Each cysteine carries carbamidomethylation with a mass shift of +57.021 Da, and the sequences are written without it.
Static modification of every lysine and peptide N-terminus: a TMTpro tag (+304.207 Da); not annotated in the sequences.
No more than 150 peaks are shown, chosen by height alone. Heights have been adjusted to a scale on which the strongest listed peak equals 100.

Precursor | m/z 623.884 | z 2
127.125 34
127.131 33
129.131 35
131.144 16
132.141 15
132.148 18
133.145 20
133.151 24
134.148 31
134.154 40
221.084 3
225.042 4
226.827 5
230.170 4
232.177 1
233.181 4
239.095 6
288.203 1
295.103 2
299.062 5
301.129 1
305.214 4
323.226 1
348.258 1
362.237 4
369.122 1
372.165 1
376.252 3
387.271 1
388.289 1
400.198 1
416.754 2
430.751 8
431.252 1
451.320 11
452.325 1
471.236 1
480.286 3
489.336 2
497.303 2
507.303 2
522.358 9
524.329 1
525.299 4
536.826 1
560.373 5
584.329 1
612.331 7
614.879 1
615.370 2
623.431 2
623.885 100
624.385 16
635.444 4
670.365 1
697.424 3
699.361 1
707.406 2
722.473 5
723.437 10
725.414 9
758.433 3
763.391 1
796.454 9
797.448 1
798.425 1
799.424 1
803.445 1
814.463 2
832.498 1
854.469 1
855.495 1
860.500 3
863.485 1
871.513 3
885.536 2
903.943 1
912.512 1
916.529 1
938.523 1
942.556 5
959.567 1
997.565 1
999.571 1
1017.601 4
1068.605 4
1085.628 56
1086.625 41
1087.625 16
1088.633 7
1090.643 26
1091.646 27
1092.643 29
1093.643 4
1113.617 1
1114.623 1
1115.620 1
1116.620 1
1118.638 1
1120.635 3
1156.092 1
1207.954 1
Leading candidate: AIAYHVLR (90%)
Molecular formula: C52[13C]7H96N14[15N]2O13
Backbone bonds with an ion: 7 of 7
Taxon: Bdellovibrio bacteriovorus
Peak assignments: 127.125 = reporter, 127.131 = reporter, 129.131 = reporter, 131.144 = reporter, 132.141 = reporter, 132.148 = reporter, 133.145 = reporter, 133.151 = reporter, 134.148 = reporter, 134.154 = reporter, 288.203 = y2, 305.214 = intact tag, 348.258 = a1, 376.252 = b1, 387.271 = y3, 430.751 = b5²⁺, 431.252 = b5²⁺ isotope, 480.286 = b6²⁺, 489.336 = b2, 507.303 = y4-NH3, 524.329 = y4, 536.826 = b7²⁺, 560.373 = b3, 614.879 = p-H2O²⁺, 615.370 = p-NH3²⁺, 623.885 = p²⁺, 624.385 = p²⁺ isotope, 670.365 = y5-NH3, 723.437 = b4, 758.433 = y6, 832.498 = a5, 860.500 = b5, 871.513 = y7, 959.567 = b6

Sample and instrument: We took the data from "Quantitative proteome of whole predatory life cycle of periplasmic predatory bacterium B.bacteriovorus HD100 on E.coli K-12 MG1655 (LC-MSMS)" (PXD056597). The sample is from Bdellovibrio bacteriovorus HD100. Conditions of this sample: strain: HD100 and K-12 MG1655; material: cell pellet; genotype: wild type; medium: Ca/HEPES buffer. Protease used: trypsin. Measurements were performed with Orbitrap Fusion Lumos as the instrument.